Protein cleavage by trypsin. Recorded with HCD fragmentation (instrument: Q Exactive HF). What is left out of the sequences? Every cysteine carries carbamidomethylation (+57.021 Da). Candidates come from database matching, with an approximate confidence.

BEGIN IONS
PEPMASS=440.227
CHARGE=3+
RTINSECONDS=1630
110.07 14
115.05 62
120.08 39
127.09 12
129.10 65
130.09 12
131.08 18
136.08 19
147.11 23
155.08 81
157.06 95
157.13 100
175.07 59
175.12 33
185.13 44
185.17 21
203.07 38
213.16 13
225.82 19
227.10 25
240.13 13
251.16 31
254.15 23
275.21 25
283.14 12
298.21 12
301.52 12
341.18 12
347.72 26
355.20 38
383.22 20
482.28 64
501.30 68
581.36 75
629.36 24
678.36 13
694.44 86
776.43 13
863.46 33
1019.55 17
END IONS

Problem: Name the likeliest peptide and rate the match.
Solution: SDPGVSFGAPEKK
Estimated probability: 99%

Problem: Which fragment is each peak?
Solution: 147.11 (y1 +K) | 275.21 (y2 +K) | 501.30 (y4 +PE) | 251.16 (y4 2+) | 629.36 (y6 +GA) | 776.43 (y7 +F) | 863.46 (y8 +S) | 1019.55 (y10 +GV) | 203.07 (b2 +SD) | 129.10 (y1-H2O) | 130.09 (y1-NH3) | 175.07 (a2) | 254.15 (internal PGV) | 341.18 (internal PGVS) | 355.20 (internal PEK) | 120.08 (Imm-F)
Apparently also in the isolation window: AIIVVHAR, charge 2, m/z 439.78; its peaks: 175.12 (y1) | 185.13 (b2) | 298.21 (b3) | 383.22 (y3) | 482.28 (y4) | 581.36 (y5) | 694.44 (y6)